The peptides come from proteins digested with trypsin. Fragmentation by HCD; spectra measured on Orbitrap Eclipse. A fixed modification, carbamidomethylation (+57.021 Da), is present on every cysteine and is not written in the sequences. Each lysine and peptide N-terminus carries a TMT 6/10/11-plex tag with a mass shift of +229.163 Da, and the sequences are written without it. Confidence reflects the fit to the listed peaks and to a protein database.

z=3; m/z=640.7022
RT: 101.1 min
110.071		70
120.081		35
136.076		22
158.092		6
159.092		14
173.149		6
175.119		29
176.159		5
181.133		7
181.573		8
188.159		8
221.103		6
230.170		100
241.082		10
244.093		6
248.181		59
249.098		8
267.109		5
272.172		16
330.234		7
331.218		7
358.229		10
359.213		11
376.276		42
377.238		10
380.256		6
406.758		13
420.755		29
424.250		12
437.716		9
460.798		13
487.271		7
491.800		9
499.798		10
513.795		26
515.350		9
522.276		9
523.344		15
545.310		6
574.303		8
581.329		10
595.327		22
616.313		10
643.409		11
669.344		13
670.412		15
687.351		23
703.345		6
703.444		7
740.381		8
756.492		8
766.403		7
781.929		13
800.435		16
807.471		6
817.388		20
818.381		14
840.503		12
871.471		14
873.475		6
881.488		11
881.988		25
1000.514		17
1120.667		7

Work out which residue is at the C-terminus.
Lysine (K)

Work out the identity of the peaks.
376.276 = y1, 460.798 = y5^2, 1120.667 = y7, 358.229 = b1, 487.271 = b2, 616.313 = b3, 687.351 = b4, 800.435 = b5, 871.471 = b6, 1000.514 = b7, 515.350 = y2-NH3, 643.409 = y3-NH3, 756.492 = y4-NH3, 669.344 = b4-H2O, 330.234 = a1, 120.081 = immonium F, 230.170 = tag ion

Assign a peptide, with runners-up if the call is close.
QEEALAEFLQRK
Confidence in the match: almost certain

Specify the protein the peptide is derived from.
Vacuolar protein sorting-associated protein 18 homolog (Vps18, Q8R307), residues 465 to 476.

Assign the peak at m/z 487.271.
m/z 487.271 = b2; the first 2 residues (QE), charge 1+.

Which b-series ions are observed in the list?
b1, b2, b3, b4, b5, b6 and b7.

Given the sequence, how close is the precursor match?
Calculated m/z: 640.7033; error: -1.8 ppm.